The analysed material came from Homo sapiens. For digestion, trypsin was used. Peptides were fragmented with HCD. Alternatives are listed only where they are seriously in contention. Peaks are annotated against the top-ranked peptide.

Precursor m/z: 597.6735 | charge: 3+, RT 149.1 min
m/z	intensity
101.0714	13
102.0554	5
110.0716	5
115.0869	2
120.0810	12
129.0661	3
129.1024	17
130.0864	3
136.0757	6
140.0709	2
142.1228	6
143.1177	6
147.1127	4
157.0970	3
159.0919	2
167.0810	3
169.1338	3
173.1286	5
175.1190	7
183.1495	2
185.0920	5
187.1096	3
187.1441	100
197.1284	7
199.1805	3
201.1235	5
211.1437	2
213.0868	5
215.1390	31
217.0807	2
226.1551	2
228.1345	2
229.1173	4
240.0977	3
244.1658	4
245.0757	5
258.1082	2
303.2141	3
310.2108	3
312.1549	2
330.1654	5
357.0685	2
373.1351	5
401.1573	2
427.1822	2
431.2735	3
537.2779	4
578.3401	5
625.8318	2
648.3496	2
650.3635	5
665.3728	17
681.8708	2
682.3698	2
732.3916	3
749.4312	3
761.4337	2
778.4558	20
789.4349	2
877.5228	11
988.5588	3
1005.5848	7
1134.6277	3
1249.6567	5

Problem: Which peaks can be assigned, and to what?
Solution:
187.1441,a(2)
215.1390,b(2)
778.4558,y(6)
665.3728,y(5)
129.1024,y(1)-H2O
101.0714,Imm-Q
120.0810,Imm-F
877.5228,y(7)
197.1284,b(2)-H2O
1005.5848,y(8)
201.1235,int. LS
1249.6567,y(10)
330.1654,int. TLD
173.1286,int. LS-CO
102.0554,Imm-E
373.1351,int. DEQ
245.0757,int. DE
578.3401,y(4)
147.1127,y(1)
229.1173,int. LD
1134.6277,y(9)
303.2141,y(2)
988.5588,y(8)-NH3
130.0864,y(1)-NH3
240.0977,int. EQ-H2O
732.3916,y(12) 2+
310.2108,b(3)-H2O
431.2735,y(3)
258.1082,int. EQ
217.0807,int. DE-CO
312.1549,int. TLD-H2O
682.3698,y(11) 2+ M+1
228.1345,int. QV
648.3496,y(5)-NH3
761.4337,y(6)-NH3
681.8708,y(11) 2+

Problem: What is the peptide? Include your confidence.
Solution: TLLTLDEQVLSFQRK
Conf.: confident, 99%
Next best: none found

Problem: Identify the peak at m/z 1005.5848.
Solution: m/z 1005.5848: y(8), the last 8 residues (QVLSFQRK), charge 1+.

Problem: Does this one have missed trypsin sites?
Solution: 1: after R14.

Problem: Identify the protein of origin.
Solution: Signal-induced proliferation-associated protein 1 (SIPA1, Q96FS4), residues 320 to 334.

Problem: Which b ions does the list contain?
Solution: b2.